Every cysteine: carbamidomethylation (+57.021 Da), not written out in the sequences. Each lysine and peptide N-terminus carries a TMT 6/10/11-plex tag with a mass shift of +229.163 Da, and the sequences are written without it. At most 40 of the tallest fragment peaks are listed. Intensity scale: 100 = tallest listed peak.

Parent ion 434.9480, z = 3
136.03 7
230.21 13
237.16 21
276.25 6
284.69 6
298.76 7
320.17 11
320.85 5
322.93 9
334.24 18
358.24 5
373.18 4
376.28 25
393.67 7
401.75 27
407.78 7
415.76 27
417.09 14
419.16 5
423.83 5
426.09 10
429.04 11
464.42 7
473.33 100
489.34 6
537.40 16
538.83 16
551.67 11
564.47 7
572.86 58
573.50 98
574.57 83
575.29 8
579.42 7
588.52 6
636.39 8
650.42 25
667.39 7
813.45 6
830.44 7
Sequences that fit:
#1 RPSPFLK (0.75)
#2 RSPPFLK (0.10)
Measured neutral mass: 1301.822 Da
Fragment assignments, taking the likeliest candidate: 334.24 b4++; 376.28 y1; 401.75 y5-H2O++; 407.78 b5++; 429.04 prec-H2O+++; 464.42 b6++; 489.34 y2; 636.39 y3; 667.39 b4

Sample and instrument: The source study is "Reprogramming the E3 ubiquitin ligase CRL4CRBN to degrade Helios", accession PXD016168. The sample under study is from Homo sapiens. The sample: run type: fraction series; strain: Jurkat; material: cells; health: T-cell acute lymphoblastic leukemia cell line; time: 4 hours; tmt channels: vehicle (DMSO) x3, ALV1 1 µM, ALV2 1 µM; fraction: 4. The digesting enzyme was trypsin. Spectra from Orbitrap Fusion Lumos, fragmentation method CID. Fragment m/z values are accurate only to about 0.5.